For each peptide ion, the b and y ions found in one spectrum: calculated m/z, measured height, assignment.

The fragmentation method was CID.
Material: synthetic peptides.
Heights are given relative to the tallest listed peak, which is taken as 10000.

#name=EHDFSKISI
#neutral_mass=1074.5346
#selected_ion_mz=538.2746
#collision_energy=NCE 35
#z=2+
peak_mz      Relative     assignment
======================================
219.134      600          y2
267.109      400          b2
332.218      100          y3
382.136      200          b3
429.211      100          b7 2+
460.313      300          y4
472.727      800          b8 2+
473.753      400          y8 2+
529.204      10000        b4
547.345      400          y5
616.236      100          b5
694.413      400          y6
744.331      200          b6
809.440      1000         y7
857.415      300          b7
END

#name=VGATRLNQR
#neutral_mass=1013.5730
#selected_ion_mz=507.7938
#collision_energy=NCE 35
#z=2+
peak_mz      Relative     assignment
======================================
157.097      1428         b2
175.119      5713         y1
228.134      714          b3
243.145      714          b5 2+
303.178      1071         y2
329.182      1071         b4
356.709      2142         b7 2+
394.230      357          y6 2+
417.220      1786         y3
420.738      2500         b8 2+
429.749      1786         y7 2+
458.260      1428         y8 2+
485.283      8931         b5
530.305      1428         y4
598.367      6431         b6
712.410      4285         b7
840.469      6069         b8
858.490      10000        y7
END

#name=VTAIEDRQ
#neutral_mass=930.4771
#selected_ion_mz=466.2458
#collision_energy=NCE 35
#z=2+
peak_mz      Relative     assignment
======================================
147.076      600          y1
201.123      3201         b2
272.160      900          b3
274.127      600          y4 2+
303.178      700          y2
330.669      200          y5 2+
366.188      1500         y6 2+
385.245      2200         b4
393.211      200          b7 2+
416.712      1400         y7 2+
418.204      2200         y3
514.287      800          b5
547.247      7402         y4
629.314      200          b6
660.331      4099         y5
731.368      10000        y6
785.415      1700         b7
832.416      800          y7
END

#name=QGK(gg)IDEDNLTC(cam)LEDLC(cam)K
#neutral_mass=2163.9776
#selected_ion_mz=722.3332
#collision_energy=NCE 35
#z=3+
peak_mz      Relative     assignment
======================================
307.143      1899         y2
332.652      200          y5 2+
389.194      200          y6 2+
393.193      200          b6 2+
420.228      2200         y3
428.225      1100         b3
450.707      600          b7 2+
469.210      2700         y7 2+
507.728      400          b8 2+
519.733      3301         y8 2+
535.254      5400         y4
541.309      5200         b4
564.270      2600         b9 2+
576.275      1200         y9 2+
614.794      2600         b10 2+
633.297      700          y10 2+
656.336      800          b5
664.297      7900         y5
690.810      1000         y11 2+
694.809      2100         b11 2+
751.351      1700         b12 2+
755.332      600          y12 2+
777.381      5698         y6
785.379      900          b6
812.845      500          y13 2+
815.872      1600         b13 2+
869.387      1200         y14 2+
873.386      1200         b14 2+
900.406      600          b7
929.928      900          b15 2+
937.412      9399         y7
990.456      500          y15 2+
1009.943     1100         b16 2+
1014.449     700          b8
1018.967     400          y16 2+
1038.459     10000        y8
1127.533     1000         b9
1151.543     600          y9
1228.580     400          b10
END

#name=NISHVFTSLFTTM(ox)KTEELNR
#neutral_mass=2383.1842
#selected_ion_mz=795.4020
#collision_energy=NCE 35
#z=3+
peak_mz      Relative     assignment
======================================
276.150      256          b5 2+
289.162      256          y2
330.669      128          y5 2+
349.685      128          b6 2+
400.208      256          b7 2+
402.246      769          y3
443.725      256          b8 2+
445.241      256          y7 2+
452.225      1025         b4
518.758      385          y8 2+
531.289      641          y4
551.294      1538         b5
569.282      641          y9 2+
573.801      256          b10 2+
619.806      641          y10 2+
624.325      385          b11 2+
660.331      769          y5
674.848      641          b12 2+
693.340      641          y11 2+
698.362      3076         b6
748.366      385          b13 2+
749.882      1154         y12 2+
761.379      3718         y6
799.410      128          b7
812.414      256          b14 2+
843.922      769          y14 2+
862.937      385          b15 2+
886.442      769          b8
889.474      1410         y7
917.456      7437         y15 2+
927.459      513          b16 2+
966.990      4614         y16 2+
991.980      385          b17 2+
999.526      641          b9
1035.520     4102         y17 2+
1036.509     1666         y8
1048.522     1154         b18 2+
1079.036     10000        y18 2+
1105.544     513          b19 2+
1135.578     256          y19 2+
1137.557     385          y9
1146.594     641          b10
1238.604     385          y10
1247.642     385          b11
1348.690     256          b12
1385.673     256          y11
END

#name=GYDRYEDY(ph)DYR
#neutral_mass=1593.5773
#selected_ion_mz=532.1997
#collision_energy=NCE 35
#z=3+
peak_mz      Relative     assignment
======================================
175.119      600          y1
221.092      900          b2
227.108      100          y3 2+
246.614      200          b4 2+
328.145      200          b5 2+
336.119      300          b3
338.182      2300         y2
348.623      200          y4 2+
392.667      700          b6 2+
406.137      1600         y5 2+
450.180      700          b7 2+
453.209      1000         y3
470.658      500          y6 2+
492.220      1100         b4
552.190      300          y7 2+
571.695      400          b8 2+
629.208      1801         b9 2+
630.240      1600         y8 2+
655.283      600          b5
687.754      10000        y9 2+
696.239      1200         y4
710.740      200          b10 2+
769.285      200          y10 2+
784.326      1000         b6
811.266      1200         y5
899.353      300          b7
END

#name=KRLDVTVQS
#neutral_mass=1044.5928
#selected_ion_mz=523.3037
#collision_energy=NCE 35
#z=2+
peak_mz      Relative     assignment
======================================
234.108      1899         y2
285.203      300          b2
333.177      400          y3
357.219      200          b6 2+
398.287      800          b3
406.753      1500         b7 2+
434.225      400          y4
459.256      200          y8 2+
470.782      10000        b8 2+
513.314      7100         b4
533.293      200          y5
612.383      2000         b5
713.430      1200         b6
812.499      7300         b7
917.505      500          y8
END

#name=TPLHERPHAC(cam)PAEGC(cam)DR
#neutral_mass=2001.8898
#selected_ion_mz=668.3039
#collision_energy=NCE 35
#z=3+
peak_mz      Relative     assignment
======================================
312.192      278          b3
318.624      278          y5 2+
402.669      1111         y7 2+
449.251      1111         b4
450.177      833          y3
482.684      417          y8 2+
484.757      972          b8 2+
507.198      2361         y4
518.203      555          y9 2+
520.275      695          b9 2+
578.293      2361         b5
586.732      555          y10 2+
600.291      3750         b10 2+
635.259      6807         y11 2+
636.241      3472         y5
648.817      555          b11 2+
684.336      278          b12 2+
707.278      555          y6
713.309      3057         y12 2+
734.394      833          b6
748.857      1805         b13 2+
777.830      6665         y13 2+
804.331      5972         y7
846.360      10000        y14 2+
857.383      278          b15 2+
902.902      3750         y15 2+
914.896      2222         b16 2+
964.361      1389         y8
968.506      695          b8
1035.398     833          y9
1039.543     278          b9
1199.574     278          b10
1269.510     278          y11
END

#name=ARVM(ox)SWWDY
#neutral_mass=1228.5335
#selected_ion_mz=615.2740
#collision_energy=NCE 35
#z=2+
peak_mz      Relative     assignment
======================================
182.081      700          y1
228.146      400          b2
237.628      100          b4 2+
297.108      4299         y2
327.214      200          b3
374.184      200          b6 2+
467.224      1300         b7 2+
474.249      2700         b4
483.187      3601         y3
524.737      10000        b8 2+
561.281      1200         b5
669.267      600          y4
747.361      7202         b6
756.299      1100         y5
903.334      100          y6
933.440      8398         b7
1002.403     500          y7
1048.467     5000         b8
END

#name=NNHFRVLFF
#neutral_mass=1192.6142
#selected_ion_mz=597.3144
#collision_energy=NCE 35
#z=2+
peak_mz      Relative     assignment
======================================
229.093      300          b2
313.155      2100         y2
335.164      300          b5 2+
366.152      500          b3
384.699      1300         b6 2+
426.239      200          y3
441.241      4700         b7 2+
483.271      5200         y7 2+
513.220      400          b4
514.775      10000        b8 2+
525.307      300          y4
540.293      900          y8 2+
669.322      500          b5
681.408      1000         y5
768.390      900          b6
828.477      2400         y6
881.474      3501         b7
965.536      1300         y7
1028.542     400          b8
END

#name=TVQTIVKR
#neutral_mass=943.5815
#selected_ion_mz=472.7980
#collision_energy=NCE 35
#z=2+
peak_mz      Relative     assignment
======================================
175.119      2090         y1
201.123      2537         b2
258.187      149          y4 2+
303.214      1194         y2
329.182      895          b3
372.740      8208         y6 2+
385.742      298          b7 2+
402.282      3284         y3
422.274      1791         y7 2+
430.230      746          b4
515.366      2537         y4
543.314      298          b5
616.414      7314         y5
642.382      149          b6
744.473      10000        y6
770.477      298          b7
END

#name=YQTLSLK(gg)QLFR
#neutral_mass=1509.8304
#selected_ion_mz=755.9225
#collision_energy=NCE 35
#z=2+
peak_mz      Relative     assignment
======================================
292.129      1899         b2
322.187      2600         y2
393.177      1300         b3
403.238      100          y5 2+
435.271      1500         y3
459.780      600          y6 2+
474.761      200          b7 2+
503.296      900          y7 2+
506.261      400          b4
538.790      200          b8 2+
559.838      400          y8 2+
563.330      4399         y4
593.293      800          b5
595.332      200          b9 2+
610.362      2800         y9 2+
668.867      400          b10 2+
674.391      600          y10 2+
706.377      1000         b6
805.468      6802         y5
918.552      3799         y6
948.515      2200         b7
1005.584     10000        y7
1076.573     900          b8
1118.668     3101         y8
1189.658     2200         b9
1219.716     5000         y9
1336.726     1700         b10
END